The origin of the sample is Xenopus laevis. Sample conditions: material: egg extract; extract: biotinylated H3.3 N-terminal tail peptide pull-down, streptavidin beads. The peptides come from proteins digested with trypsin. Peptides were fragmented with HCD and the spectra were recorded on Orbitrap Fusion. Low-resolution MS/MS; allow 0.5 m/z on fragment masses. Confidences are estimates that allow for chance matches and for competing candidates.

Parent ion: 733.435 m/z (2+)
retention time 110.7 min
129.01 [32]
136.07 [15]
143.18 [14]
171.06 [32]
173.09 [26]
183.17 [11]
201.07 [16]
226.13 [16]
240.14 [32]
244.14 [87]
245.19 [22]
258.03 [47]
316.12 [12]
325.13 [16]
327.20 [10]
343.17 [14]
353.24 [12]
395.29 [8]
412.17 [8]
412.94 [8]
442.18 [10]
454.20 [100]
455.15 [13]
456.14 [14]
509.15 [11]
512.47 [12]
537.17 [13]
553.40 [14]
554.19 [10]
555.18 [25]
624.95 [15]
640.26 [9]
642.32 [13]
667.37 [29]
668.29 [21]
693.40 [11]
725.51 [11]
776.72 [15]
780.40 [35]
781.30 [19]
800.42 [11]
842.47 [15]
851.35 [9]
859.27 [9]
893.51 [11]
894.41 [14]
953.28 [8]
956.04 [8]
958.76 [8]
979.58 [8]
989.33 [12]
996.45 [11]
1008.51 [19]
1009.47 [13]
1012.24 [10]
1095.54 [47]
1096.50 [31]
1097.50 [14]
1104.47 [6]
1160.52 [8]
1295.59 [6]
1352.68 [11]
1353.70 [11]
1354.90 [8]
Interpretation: IGSLSDLLNVPLPK - confident
Calculated mass: 1464.8552 Da | Share of listed intensity explained: 58% | Backbone bonds with an ion: 11 of 13 | Observed mass: 1464.855 Da | Residues the ladder does not order: P11-L12, P13-K14
Fragment ions:
| m/z | ion |
|---|---|
| 244.14 | y2 |
| 454.20 | y4 |
| 553.40 | y5 |
| 667.37 | y6 |
| 780.40 | y7 |
| 893.51 | y8 |
| 1008.51 | y9 |
| 1095.54 | y10 |
| 1295.59 | y12 |
| 1352.68 | y13 |
| 171.06 | b2 |
| 258.03 | b3 |
| 129.01 | y1-H2O |
| 226.13 | y2-H2O |
| 240.14 | b3-H2O |
| 353.24 | b4-H2O |
| 555.18 | b6-H2O |
| 143.18 | a2 |
| 343.17 | a4 |
| 455.15 | y4 13C |
| 781.30 | y7 13C |
| 1009.47 | y9 13C |
| 1096.50 | y10 13C |
| 1353.70 | y13 13C |